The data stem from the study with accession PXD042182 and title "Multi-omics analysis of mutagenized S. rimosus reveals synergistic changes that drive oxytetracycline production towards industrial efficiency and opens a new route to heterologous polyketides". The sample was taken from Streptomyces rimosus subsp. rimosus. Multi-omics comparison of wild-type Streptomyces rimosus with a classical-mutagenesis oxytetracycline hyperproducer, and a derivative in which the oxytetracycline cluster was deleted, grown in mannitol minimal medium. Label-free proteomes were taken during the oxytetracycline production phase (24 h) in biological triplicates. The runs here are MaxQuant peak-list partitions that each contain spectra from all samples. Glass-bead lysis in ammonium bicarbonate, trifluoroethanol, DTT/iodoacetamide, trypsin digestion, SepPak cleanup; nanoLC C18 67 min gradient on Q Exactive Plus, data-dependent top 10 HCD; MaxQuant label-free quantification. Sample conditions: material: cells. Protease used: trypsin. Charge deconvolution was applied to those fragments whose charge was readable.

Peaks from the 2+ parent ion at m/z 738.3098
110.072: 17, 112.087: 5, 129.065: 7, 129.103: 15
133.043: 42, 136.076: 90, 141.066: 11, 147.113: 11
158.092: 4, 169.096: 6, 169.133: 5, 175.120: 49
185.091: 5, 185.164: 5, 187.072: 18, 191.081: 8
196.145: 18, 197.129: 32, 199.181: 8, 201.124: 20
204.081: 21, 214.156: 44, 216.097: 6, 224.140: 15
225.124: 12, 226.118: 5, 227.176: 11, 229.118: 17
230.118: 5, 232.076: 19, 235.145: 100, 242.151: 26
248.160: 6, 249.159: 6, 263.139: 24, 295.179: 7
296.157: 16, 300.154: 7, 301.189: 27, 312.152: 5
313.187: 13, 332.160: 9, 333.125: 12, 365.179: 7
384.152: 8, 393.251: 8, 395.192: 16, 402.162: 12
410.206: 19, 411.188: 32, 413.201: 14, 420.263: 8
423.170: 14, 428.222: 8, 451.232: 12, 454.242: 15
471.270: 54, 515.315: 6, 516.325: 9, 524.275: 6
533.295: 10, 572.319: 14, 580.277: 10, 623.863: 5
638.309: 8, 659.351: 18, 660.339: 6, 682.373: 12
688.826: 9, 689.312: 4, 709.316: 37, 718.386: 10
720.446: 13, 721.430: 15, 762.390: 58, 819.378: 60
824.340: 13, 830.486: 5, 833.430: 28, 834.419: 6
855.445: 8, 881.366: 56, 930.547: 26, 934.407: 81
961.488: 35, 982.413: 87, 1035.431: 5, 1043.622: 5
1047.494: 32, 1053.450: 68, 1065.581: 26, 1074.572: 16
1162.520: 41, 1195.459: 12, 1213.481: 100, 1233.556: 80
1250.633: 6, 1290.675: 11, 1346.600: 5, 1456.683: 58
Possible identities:
- YVC(cam)ATGDEEFER - 0.99
Mods: carbamidomethylation on C3
Formula: C62H90N16O24S
Error: +1.1 ppm
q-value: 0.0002
Source protein: Alpha,alpha-trehalose phosphorylase (treP1, A0ABY3Z342)
Residues: 442-453
Labelled peaks: 112.087 is R-NH3 immonium; 133.043 is C(cam) immonium; 136.076 is Y immonium; 158.092 is y1-NH3+; 175.120 is y1+; 235.145 is a2+; 263.139 is b2+; 333.125 is int. C(cam)AT; 423.170 is b3+; 451.232 is y3+; 580.277 is y4+; 709.316 is y5+; 824.340 is y6+; 881.366 is y7+; 982.413 is y8+; 1035.431 is y9-H2O+; 1053.450 is y9+; 1213.481 is y10+